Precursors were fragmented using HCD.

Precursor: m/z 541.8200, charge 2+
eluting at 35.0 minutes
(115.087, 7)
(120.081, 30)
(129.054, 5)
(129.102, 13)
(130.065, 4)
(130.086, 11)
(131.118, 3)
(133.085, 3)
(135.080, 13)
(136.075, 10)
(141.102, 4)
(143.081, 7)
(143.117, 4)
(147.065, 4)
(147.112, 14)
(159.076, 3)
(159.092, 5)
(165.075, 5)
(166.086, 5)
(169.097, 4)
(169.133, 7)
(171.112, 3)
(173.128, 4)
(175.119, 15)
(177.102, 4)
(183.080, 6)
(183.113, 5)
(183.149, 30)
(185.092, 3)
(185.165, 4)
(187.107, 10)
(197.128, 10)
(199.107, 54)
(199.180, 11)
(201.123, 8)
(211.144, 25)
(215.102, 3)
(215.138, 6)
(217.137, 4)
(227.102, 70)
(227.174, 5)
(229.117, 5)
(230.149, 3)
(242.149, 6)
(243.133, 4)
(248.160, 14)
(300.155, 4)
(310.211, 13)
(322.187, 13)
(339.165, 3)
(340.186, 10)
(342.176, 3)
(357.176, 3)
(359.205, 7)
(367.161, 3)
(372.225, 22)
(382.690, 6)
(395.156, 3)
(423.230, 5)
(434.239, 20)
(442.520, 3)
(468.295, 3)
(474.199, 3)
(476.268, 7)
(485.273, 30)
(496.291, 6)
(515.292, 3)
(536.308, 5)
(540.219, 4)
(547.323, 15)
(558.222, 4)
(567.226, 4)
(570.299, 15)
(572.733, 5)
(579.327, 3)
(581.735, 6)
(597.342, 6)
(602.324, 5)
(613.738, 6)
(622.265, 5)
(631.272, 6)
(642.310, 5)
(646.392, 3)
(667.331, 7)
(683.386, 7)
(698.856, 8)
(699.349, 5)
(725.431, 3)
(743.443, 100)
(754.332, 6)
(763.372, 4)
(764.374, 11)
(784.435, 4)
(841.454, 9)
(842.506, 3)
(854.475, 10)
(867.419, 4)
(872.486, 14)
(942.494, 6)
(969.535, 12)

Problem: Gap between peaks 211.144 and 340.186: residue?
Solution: A residue mass of 129.043, that of glutamate (E), matches the observed gap of 129.042.

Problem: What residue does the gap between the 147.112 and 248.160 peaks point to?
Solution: It works out to 101.048, which fits threonine (T) (residue mass 101.048).

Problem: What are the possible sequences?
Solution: LPEPVLWTK (probable, 90%)

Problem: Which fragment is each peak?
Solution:
- 129.102: y1-H2O+
- 130.086: y1-NH3+
- 147.112: y1+
- 159.092: immonium W
- 183.149: a2+
- 211.144: b2+
- 230.149: y2-H2O+
- 248.160: y2+
- 310.211: int(PVL)
- 340.186: b3+
- 372.225: y6++
- 434.239: y3+
- 476.268: y8-H2O++
- 485.273: y8++
- 496.291: int(PVLW)
- 536.308: b5+
- 547.323: y4+
- 597.342: int(PVLWT)
- 646.392: y5+
- 725.431: y6-H2O+
- 743.443: y6+
- 854.475: y7-H2O+
- 872.486: y7+
- 969.535: y8+

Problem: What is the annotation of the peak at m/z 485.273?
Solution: The peak at m/z 485.273 is the ion y8++, which here means the last 8 residues (PEPVLWTK), charge 2+.